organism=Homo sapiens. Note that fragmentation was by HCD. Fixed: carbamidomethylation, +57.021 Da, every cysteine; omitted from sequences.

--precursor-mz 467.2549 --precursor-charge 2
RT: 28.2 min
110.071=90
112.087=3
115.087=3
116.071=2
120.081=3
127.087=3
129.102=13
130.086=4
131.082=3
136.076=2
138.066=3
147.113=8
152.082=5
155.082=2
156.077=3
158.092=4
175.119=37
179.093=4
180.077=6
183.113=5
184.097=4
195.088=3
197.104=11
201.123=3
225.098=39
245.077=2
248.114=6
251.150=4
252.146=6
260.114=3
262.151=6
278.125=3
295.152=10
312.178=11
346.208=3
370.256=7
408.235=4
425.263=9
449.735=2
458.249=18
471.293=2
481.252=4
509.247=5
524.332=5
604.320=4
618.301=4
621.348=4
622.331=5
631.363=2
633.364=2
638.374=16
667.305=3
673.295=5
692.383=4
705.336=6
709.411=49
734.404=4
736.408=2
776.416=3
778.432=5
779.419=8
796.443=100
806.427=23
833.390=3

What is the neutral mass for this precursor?
(m/z − 1.00728) × 2 = 932.495 Da.

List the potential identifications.
HSANVLHR (confident)

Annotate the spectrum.
110.07 immonium H, 112.09 immonium R-NH3, 158.09 y1-NH3, 175.12 y1, 197.10 a2, 225.10 b2, 251.15 int. LH, 278.13 b3-H2O, 295.15 y2-NH3, 312.18 y2, 408.24 y3-NH3, 425.26 y3, 458.25 parent-H2O++, 481.25 a5, 509.25 b5, 524.33 y4, 604.32 b6-H2O, 621.35 y5-NH3, 622.33 b6, 638.37 y5, 692.38 y6-NH3, 709.41 y6, 778.43 y7-H2O, 779.42 y7-NH3, 796.44 y7

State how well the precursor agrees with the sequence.
Error +1.3 ppm vs. calculated m/z 467.2543.

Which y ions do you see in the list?
y1, y2, y3, y4, y5, y6 and y7.

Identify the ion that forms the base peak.
Assignment for m/z 796.443: y7, i.e. the last 7 residues (SANVLHR), charge 1+.

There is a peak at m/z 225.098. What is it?
m/z 225.098 is b2: the first 2 residues (HS), charge 1+.